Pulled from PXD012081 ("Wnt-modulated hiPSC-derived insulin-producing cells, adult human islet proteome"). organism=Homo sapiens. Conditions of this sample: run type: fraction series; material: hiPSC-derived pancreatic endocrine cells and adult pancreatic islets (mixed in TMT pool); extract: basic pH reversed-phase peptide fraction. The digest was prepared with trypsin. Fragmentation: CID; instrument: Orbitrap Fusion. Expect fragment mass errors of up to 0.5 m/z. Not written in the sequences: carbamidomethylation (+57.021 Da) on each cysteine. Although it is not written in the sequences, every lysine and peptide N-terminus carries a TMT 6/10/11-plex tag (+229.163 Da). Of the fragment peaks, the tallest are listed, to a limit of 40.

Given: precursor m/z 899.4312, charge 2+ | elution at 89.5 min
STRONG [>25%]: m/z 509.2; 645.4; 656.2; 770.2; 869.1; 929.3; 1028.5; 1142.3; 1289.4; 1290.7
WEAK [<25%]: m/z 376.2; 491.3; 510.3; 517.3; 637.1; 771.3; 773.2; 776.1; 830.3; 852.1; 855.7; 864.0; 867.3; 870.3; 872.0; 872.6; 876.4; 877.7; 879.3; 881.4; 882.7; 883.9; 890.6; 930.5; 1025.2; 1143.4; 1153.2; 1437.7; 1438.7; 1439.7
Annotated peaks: 509.2: y4 | 656.2: y5 | 770.2: y6 | 869.1: y7 | 1025.2: y9 | 1153.2: y10 | 517.3: b3 | 645.4: b4 | 773.2: b5 | 830.3: b6 | 929.3: b7 | 1028.5: b8 | 1142.3: b9 | 1289.4: b10 | 852.1: y7-NH3 | 890.6: p-H2O^2 | 510.3: y4+i | 771.3: y6+i | 870.3: y7+i | 1143.4: b9+i
Proposed peptide: DTAQQGVVNFPYDD
Match confidence: 99%
Mods: only the fixed ones
Elemental formula: C76[13C]4H117N18[15N]O28
Precursor error: +3.3 ppm
Matched intensity: 78%
Cleavages seen: 8 of 13
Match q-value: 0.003
Source protein: Sorcin (SRI, P30626)
Order taken from the database: D1-A3, P11-D14